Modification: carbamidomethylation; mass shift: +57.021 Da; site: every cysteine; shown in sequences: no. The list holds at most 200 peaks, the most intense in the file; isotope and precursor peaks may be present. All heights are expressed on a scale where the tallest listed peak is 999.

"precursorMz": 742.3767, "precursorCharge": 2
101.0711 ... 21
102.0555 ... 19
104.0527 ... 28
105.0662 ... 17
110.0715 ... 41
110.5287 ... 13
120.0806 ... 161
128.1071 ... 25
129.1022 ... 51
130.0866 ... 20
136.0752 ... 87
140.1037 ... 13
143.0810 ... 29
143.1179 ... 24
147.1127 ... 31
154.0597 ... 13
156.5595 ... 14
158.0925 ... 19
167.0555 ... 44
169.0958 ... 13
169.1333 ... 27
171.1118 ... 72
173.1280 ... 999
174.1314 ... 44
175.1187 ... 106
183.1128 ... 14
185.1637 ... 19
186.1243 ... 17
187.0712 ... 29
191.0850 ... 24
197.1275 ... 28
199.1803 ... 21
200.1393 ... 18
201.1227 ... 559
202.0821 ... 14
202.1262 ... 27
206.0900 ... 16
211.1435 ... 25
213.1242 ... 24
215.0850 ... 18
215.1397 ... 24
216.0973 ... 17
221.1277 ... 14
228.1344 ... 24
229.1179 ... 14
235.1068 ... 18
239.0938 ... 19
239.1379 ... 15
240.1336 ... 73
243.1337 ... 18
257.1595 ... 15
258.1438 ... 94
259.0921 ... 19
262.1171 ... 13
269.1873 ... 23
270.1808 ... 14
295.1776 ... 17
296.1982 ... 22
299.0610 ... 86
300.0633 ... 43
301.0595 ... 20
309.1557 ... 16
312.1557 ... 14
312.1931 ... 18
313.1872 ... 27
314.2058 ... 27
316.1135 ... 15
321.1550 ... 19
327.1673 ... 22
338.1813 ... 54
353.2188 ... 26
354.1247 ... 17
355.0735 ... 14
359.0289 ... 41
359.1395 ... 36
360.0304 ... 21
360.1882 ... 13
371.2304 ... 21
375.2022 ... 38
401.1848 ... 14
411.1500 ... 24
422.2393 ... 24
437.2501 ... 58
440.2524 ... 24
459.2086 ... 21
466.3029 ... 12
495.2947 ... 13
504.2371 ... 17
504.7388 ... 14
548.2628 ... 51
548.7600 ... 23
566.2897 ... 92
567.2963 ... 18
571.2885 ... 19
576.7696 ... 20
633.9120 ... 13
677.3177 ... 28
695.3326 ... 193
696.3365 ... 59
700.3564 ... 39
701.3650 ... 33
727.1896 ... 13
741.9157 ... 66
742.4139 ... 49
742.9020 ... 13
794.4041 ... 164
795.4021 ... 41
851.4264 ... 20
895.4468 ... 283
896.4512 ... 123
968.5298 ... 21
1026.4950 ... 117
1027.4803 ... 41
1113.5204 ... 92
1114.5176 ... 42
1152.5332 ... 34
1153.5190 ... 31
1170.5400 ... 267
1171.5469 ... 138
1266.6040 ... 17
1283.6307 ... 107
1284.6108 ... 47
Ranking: {"SILGSMTVEEVYR": 0.99}
Molecular formula: C64H106N16O22S | Matched intensity: 70% | Cleavages seen: 11 of 12 | Measured neutral mass: 1482.739 Da | Order not fixed by the main ion series: S1-I2
Fragment matches: 173.1280 [a2]; 201.1227 [b2]; 895.4468 [y7]; 1170.5400 [y10]; 695.3326 [y5]; 794.4041 [y6]; 1171.5469 [y10+i]; 896.4512 [y7+i]; 1026.4950 [y8]; 1283.6307 [y11]; 175.1187 [y1]; 258.1438 [int(LGS)]; 566.2897 [y4]; 1113.5204 [y9]; 136.0752 [imm. Y]; 240.1336 [int(LGS-H2O)]; 171.1118 [int(LG)]; 696.3365 [y5+i]; 437.2501 [y3]; 338.1813 [y2]; 548.2628 [y9-H2O²⁺]; 174.1314 [a2+i]; 1114.5176 [y9+i]; 795.4021 [y6+i]; 1152.5332 [y10-H2O]; 1153.5190 [y10-NH3]; 104.0527 [imm. M]; 677.3177 [y5-H2O]; 314.2058 [b3]; 202.1262 [b2+i]; 353.2188 [b4-H2O]; 440.2524 [b5-H2O]; 143.1179 [int(LG-CO)]; 548.7600 [y9-H2O²⁺+i]; 296.1982 [b3-H2O]; 371.2304 [b4]; 459.2086 [int(TVEE)]; 576.7696 [y10-H2O²⁺]; 102.0555 [imm. E]; 158.0925 [y1-NH3]; 571.2885 [b6-H2O]; 321.1550 [y2-NH3]; 259.0921 [int(EE)]; 567.2963 [y4+i]; 1266.6040 [y11-NH3]; 183.1128 [b2-H2O]; 229.1179 [int(VE)]

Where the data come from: Peptides were produced with trypsin as the protease. MS/MS on Q Exactive, fragmentation by HCD.